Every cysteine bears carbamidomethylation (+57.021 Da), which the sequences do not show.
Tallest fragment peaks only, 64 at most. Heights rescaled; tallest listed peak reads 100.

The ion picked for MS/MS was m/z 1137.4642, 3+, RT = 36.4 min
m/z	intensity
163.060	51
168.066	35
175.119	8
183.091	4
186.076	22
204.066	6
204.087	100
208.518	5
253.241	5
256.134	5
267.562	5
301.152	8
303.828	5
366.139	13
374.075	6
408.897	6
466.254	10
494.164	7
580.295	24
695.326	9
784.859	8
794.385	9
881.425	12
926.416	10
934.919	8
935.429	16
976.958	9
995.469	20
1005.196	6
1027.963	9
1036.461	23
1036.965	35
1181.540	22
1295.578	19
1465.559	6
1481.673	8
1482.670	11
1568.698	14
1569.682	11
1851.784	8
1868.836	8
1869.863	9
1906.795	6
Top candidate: SN[+1540.5285]VSWNWNSVDNGPHR via the M+1 peak, good
Calculated monoisotopic mass: 3408.3635 Da
Bond coverage: 11 of 15
Stretches of unproven order: S1-V3, G13-H15
Explained peaks:
- 168.066: oxonium HexNAc-2H2O
- 175.119: y1
- 186.076: oxonium HexNAc-H2O
- 204.087: oxonium HexNAc
- 301.152: b3
- 366.139: oxonium HexHexNAc
- 466.254: y4
- 580.295: y5
- 695.326: y6
- 784.859: y13^2
- 794.385: y7
- 881.425: y8
- 934.919: Y0^2
- 935.429: Y0^2+i
- 995.469: y9
- 1036.461: Y1^2
- 1036.965: Y1^2+i
- 1181.540: y10
- 1295.578: y11
- 1481.673: y12
- 1482.670: y12+i
- 1568.698: y13
- 1868.836: Y0

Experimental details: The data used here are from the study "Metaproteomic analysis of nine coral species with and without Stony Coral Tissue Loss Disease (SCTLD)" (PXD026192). The sample: organism: Pseudodiploria clivosa; material: coral nubbin (tissue with skeleton). The digestion used trypsin. The mass spectrometer used for acquisition was Orbitrap Fusion Lumos.